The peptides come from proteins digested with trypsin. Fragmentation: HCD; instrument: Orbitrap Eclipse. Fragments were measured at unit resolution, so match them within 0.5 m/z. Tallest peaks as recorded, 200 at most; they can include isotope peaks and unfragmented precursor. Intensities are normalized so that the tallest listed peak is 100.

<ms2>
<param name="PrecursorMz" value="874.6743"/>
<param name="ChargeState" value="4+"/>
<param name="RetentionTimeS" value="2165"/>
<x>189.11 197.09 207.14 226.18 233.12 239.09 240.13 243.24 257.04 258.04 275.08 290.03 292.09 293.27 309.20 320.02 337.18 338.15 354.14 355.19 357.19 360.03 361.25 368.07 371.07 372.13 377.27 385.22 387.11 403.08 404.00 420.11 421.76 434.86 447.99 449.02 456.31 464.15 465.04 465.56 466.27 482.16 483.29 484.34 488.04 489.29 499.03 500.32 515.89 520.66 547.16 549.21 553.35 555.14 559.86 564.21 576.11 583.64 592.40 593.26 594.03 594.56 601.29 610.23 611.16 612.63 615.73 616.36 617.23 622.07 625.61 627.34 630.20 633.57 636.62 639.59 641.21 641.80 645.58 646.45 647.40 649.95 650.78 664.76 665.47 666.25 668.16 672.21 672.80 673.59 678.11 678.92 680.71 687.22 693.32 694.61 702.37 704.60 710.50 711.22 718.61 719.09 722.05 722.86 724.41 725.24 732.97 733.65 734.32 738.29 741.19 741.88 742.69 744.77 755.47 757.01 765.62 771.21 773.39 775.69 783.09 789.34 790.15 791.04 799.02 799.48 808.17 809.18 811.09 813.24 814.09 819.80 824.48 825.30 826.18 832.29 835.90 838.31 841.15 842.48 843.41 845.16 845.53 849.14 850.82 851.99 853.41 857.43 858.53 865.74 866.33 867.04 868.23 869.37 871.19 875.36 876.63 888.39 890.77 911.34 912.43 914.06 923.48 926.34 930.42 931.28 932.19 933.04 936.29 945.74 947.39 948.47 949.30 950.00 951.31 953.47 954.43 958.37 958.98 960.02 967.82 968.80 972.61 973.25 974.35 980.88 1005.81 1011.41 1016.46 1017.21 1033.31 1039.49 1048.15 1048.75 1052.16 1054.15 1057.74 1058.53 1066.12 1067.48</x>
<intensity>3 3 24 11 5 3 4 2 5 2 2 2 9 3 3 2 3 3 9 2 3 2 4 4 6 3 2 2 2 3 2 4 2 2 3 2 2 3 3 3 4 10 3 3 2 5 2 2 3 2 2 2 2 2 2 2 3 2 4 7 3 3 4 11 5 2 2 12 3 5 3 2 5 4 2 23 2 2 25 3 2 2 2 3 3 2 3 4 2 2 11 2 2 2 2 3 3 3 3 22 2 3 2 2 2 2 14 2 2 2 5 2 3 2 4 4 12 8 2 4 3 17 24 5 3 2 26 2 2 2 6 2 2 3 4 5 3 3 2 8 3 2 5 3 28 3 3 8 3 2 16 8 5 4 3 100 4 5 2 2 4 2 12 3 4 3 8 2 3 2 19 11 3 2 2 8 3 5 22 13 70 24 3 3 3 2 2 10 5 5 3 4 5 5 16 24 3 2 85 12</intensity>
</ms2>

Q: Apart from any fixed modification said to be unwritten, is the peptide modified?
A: No, nothing to report.

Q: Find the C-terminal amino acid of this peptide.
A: Serine, written S.

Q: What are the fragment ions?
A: 207.14 y2, 947.39 y8, 732.97 b12^2, 789.34 b13^2, 932.19 b16^2, 967.82 b17^2, 645.58 b17^3, 808.17 b21^3, 850.82 b22^3, 226.18 a2, 948.47 y8 iso1

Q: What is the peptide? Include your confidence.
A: RPTEQQQPQPHHIPTSAPVYQQPQQQQMTS
Confidence in the match: 0.99

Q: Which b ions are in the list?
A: b12, b13, b16, b17, b21 and b22.

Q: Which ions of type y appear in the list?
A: y2 and y8.